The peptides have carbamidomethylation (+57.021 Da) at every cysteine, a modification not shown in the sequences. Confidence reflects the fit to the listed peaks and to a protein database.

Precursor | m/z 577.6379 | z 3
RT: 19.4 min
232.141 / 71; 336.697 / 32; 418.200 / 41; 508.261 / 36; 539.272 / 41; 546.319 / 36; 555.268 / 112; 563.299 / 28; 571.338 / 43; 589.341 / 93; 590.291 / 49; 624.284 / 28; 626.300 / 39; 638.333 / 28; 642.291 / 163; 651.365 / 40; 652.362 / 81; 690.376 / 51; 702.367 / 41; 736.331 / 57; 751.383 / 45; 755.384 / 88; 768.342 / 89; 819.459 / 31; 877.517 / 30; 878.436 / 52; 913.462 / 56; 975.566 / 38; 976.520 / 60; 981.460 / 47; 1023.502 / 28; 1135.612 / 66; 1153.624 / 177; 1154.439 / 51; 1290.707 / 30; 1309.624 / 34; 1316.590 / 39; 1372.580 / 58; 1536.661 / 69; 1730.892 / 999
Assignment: RIFATTQGTLSHAN(deam)GR
Probability: 0.85
Modifications: deamidation on N14; Explained intensity: 57%; Bonds covered: 7 of 15; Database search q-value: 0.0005; Protein's organism: Flavobacterium johnsoniae; Neutral mass: 1729.892 Da
Explained peaks: 232.141 (y2), 418.200 (y4), 555.268 (y5), 642.291 (y6), 755.384 (y7), 913.462 (y9), 589.341 (b5), 976.520 (b9), 624.284 (y6-H2O), 1023.502 (y10-H2O), 571.338 (b5-H2O), 336.697 (b6-H2O^2), 1730.892 (prec)

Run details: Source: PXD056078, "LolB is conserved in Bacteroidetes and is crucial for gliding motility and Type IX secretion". Derived from Flavobacterium johnsoniae. Proteins were proteolysed with trypsin. Acquired on timsTOF Pro.